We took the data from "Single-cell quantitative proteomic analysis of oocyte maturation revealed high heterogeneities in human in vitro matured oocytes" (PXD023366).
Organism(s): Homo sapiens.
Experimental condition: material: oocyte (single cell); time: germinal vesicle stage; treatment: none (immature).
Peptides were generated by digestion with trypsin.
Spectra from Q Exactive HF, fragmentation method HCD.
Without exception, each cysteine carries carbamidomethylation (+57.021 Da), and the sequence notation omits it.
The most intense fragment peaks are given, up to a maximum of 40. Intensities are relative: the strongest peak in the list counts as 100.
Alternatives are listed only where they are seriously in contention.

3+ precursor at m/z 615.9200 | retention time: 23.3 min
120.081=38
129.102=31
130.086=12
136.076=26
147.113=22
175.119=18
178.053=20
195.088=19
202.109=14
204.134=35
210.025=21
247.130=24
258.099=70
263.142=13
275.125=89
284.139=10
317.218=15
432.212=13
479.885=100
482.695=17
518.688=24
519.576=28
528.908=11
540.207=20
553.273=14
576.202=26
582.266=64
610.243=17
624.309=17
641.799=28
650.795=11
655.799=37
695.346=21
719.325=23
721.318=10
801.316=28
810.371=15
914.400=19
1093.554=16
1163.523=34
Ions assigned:
175.119  y1 +R
553.273  y4 +SYQ
624.309  y5 +A
695.346  y6 +A
810.371  y7 +D
610.243  parent-NH3³⁺
136.076  Y immonium
First choice: NSYVAGQYDDAASYQR with a potassium ion in place of a proton (+37.956 Da) (unlocalised) [40%]
Observed mass: 1844.738 Da